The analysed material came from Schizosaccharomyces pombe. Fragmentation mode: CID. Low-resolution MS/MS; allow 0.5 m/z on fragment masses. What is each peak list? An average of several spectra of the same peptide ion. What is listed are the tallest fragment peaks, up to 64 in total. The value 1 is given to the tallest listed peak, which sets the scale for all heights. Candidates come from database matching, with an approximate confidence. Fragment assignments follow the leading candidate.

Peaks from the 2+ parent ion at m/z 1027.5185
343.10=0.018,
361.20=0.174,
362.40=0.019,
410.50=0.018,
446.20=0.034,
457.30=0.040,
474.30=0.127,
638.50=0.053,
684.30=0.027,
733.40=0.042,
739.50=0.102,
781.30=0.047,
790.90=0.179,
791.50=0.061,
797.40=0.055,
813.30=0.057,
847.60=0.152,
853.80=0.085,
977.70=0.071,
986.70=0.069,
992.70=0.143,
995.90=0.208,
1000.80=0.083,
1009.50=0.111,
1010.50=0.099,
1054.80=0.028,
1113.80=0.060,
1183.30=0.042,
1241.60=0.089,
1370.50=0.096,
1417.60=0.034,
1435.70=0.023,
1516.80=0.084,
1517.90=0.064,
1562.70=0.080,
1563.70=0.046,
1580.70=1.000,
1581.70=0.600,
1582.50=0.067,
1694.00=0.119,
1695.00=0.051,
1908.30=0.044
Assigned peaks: 343.10 is b3-H2O | 361.20 is b3 | 362.40 is b3 13C | 446.20 is a4 | 457.30 is b4-NH3 | 474.30 is b4 | 638.50 is y6 | 684.30 is b6 | 733.40 is y13-H2O++ | 739.50 is y7 | 790.90 is y14++ | 813.30 is b7 | 847.60 is y15++ | 1000.80 is y9 | 1054.80 is b9 | 1113.80 is y10 | 1241.60 is y11 | 1370.50 is y12 | 1562.70 is y14-H2O | 1563.70 is y14-H2O 13C | 1580.70 is y14 | 1581.70 is y14 13C | 1694.00 is y15 | 1695.00 is y15 13C
Putative peptide: M[+15.9949]NVIPLEQLM[+15.9949]NTGSYLAK, probability 0.99
Matched intensity: 71%
Cleavages seen: 8 of 17
Protein: Midasin (mdn1, O94248)
Location: 3068-3085
Order taken from the database: M1-V3, P5-L6, M10-N11, G13-K18